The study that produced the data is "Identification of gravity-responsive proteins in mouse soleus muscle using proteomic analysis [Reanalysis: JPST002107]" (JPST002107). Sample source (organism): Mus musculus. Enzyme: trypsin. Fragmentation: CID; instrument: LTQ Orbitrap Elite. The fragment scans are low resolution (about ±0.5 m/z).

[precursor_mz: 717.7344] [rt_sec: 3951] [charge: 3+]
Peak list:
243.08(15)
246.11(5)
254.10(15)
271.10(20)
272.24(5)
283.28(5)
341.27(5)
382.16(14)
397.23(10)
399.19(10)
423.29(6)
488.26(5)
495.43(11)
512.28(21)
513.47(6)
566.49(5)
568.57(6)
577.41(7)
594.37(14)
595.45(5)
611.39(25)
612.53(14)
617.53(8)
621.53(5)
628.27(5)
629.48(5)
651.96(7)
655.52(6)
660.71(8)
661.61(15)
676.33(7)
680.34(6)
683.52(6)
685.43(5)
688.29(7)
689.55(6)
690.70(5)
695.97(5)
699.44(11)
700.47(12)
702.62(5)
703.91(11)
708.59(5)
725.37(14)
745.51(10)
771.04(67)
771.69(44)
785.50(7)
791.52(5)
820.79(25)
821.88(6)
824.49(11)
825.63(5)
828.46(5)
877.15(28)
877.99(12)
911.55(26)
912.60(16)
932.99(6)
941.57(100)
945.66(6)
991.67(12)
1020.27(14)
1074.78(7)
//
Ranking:
#1 [+43.0058]-VKQLVPVRDQSLQEELAR: 0.80
#2 VK[+43.0058]QLVPVRDQSLQEELAR: 0.10
Too few site-determining ions to place the modification firmly.
Species: Mus musculus
Observed mass: 2150.181 Da
Peak identities, assuming the first:
243.08	a2
246.11	y2
254.10	b2-NH3
271.10	b2
341.27	y3-H2O
382.16	b3-NH3
399.19	b3
488.26	y4
512.28	b4
513.47	b4 iso1
594.37	b5-NH3
595.45	b5-NH3 iso1
611.39	b5
617.53	y5
703.91	b12^2
708.59	b6
745.51	y6
771.04	y13^2
820.79	y14^2
877.15	y15^2